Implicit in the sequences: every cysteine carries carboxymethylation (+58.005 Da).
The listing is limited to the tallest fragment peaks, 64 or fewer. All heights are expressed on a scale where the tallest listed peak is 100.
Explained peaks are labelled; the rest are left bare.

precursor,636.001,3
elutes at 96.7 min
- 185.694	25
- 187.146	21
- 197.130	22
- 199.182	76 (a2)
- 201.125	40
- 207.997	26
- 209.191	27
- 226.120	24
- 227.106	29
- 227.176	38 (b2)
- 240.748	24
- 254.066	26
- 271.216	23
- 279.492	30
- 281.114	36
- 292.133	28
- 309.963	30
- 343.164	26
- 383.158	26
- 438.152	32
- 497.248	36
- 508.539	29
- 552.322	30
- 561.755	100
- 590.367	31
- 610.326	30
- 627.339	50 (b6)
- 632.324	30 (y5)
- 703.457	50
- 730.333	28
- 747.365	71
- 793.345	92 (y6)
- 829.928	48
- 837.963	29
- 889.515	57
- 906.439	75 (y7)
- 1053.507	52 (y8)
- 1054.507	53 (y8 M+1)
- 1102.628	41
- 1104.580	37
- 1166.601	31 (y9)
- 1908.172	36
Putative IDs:
1) ILPESSILFLCDLQEK [90%]
Mods: only the fixed ones
Elemental formula: C86H140N18O28S
Explained intensity: 30%
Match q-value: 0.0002
Protein: Isochorismatase domain-containing protein 2A (Isoc2a, P85094)
Neutral mass: 1904.981 Da
Residues the ladder does not order: P3-S6, D12-K16

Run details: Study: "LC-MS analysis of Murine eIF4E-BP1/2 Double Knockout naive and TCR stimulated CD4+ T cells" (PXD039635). This one is from Mus musculus. The sample: material: CD4+ T cells. The peptides come from proteins digested with trypsin. The instrument in this experiment was Orbitrap Fusion.